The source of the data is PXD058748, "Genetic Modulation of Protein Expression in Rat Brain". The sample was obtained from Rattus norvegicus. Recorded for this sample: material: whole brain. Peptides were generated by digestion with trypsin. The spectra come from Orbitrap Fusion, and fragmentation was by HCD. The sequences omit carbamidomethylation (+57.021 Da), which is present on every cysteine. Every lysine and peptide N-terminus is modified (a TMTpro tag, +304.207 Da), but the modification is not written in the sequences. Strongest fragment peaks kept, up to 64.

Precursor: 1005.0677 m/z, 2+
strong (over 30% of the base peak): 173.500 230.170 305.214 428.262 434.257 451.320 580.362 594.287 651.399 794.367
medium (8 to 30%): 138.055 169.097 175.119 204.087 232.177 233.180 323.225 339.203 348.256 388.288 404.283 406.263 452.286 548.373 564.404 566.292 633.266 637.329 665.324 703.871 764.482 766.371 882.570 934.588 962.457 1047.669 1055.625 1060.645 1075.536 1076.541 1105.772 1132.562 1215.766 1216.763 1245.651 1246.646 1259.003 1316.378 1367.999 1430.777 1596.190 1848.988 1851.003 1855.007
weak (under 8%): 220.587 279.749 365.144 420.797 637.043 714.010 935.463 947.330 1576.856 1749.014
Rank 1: ECAEPALGLLAEK, confident, 99%
Intensity explained: 54%; Protein: Acid-sensing ion channel 2 (Asic2, Q62962); Position in protein: 341-353; Protein's organism: Rattus norvegicus; Measured neutral mass: 2008.121 Da; Order not fixed by the main ion series: P5-A6
Fragment annotation:
| m/z | ion |
|---|---|
| 451.320 | y1 |
| 580.362 | y2 |
| 651.399 | y3 |
| 764.482 | y4 |
| 934.588 | y6 |
| 1047.669 | y7 |
| 1215.766 | y9 |
| 434.257 | b1 |
| 594.287 | b2 |
| 665.324 | b3 |
| 794.367 | b4 |
| 962.457 | b6 |
| 1075.536 | b7 |
| 1132.562 | b8 |
| 1245.651 | b9 |
| 406.263 | a1 |
| 566.292 | a2 |
| 637.329 | a3 |
| 766.371 | a4 |
| 169.097 | internal PA |
| 339.203 | internal PALG |
| 452.286 | internal PALGL |
| 305.214 | tag ion |
| 1076.541 | b7 M+1 |
| 1216.763 | y9 M+1 |